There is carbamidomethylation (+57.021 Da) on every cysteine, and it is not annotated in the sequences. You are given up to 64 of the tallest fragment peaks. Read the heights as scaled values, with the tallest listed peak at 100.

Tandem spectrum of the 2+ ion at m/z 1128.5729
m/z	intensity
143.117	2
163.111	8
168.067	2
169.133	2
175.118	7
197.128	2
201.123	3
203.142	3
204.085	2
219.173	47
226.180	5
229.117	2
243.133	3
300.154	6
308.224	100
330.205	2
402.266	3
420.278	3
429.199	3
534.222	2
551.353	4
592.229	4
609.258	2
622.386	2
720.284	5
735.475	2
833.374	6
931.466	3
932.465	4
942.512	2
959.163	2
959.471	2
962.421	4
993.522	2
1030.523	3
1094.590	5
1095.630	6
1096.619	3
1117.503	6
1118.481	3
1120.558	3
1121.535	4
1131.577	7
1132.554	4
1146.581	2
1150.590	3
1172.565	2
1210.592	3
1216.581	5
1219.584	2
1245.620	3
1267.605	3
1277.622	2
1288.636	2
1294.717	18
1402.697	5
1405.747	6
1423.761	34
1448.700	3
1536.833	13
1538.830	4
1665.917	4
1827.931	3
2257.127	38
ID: ADLEM[Dioxidation]QIESLTEELAYLKK (prob. 90%)
Elemental formula: C98H162N22O36S
Calculated monoisotopic mass: 2255.1243 Da
Error: +3.1 ppm
Explained intensity: 26%
Backbone bonds with an ion: 10 of 18
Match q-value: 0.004
Measured neutral mass: 2255.131 Da
Order not fixed by the main ion series: A1-L3, S9-L10, T11-E13, Y16-K19
Assigned peaks:
- 1423.761: y12
- 1294.717: y11
- 1536.833: y13
- 1405.747: y12-H2O
- 300.154: b3
- 833.374: b7
- 1094.590: y9
- 720.284: b6
- 962.421: b8
- 592.229: b5
- 551.353: y4
- 1827.931: y15
- 429.199: b4
- 534.222: LEM[Dioxidation]Q internal
- 622.386: y5
- 735.475: y6

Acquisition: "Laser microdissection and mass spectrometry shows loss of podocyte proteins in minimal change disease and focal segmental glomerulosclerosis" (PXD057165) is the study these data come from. The sample was sourced from Homo sapiens. Protease for the digest: trypsin. What were the spectra measured on? Q Exactive.